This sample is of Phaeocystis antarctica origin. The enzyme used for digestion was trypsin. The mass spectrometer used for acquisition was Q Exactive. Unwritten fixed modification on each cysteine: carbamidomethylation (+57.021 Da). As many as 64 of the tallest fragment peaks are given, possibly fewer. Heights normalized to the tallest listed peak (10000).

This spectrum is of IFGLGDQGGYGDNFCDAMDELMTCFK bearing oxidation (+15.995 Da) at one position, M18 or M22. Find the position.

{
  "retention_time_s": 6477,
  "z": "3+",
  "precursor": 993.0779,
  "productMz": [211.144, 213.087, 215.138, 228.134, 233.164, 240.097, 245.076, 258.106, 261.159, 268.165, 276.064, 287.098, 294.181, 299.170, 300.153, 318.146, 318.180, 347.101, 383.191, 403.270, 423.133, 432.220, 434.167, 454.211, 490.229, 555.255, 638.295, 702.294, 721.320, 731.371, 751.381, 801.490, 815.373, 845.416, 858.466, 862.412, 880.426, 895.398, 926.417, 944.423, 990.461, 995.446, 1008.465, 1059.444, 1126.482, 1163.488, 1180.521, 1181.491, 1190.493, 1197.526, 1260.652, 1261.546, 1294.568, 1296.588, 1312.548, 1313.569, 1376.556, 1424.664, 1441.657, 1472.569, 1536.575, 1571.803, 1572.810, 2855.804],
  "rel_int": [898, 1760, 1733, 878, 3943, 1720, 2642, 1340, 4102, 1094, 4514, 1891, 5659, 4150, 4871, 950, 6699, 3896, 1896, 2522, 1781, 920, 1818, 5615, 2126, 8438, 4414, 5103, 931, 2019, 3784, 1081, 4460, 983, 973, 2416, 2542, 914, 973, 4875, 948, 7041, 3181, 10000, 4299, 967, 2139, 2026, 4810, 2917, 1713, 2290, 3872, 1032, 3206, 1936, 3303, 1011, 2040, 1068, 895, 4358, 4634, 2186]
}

The modification is located at M22, i.e. IFGLGDQGGYGDNFCDAMDELM(ox)TCFK. M22 accounts for y5 at 702.294, y7 at 944.423 and y8 at 1059.444, which M18 cannot do.

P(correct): 0.99
Matched peaks:
y2 294.181
y3 454.211
y4 555.255
y5 702.294
y6 815.373
y7 944.423
y8 1059.444
y9 1190.493
y10 1261.546
y11 1376.556
y12 1536.575
b2 261.159
b3 318.180
b7 731.371
b9 845.416
b10 1008.465
b12 1180.521
b13 1294.568
b14 1441.657
y5-64 638.295
y6-64 751.381
y7-64 880.426
y7-18 926.417
y8-64 995.446
y9-64 1126.482
y10-64 1197.526
y11-64 1312.548
b10-18 990.461
b12-17 1163.488
a2 233.164
internal GLG 228.134
internal DE 245.076
internal CD 276.064
internal GDN 287.098
internal CDA 347.101
internal FCD 423.133
internal GDNF 434.167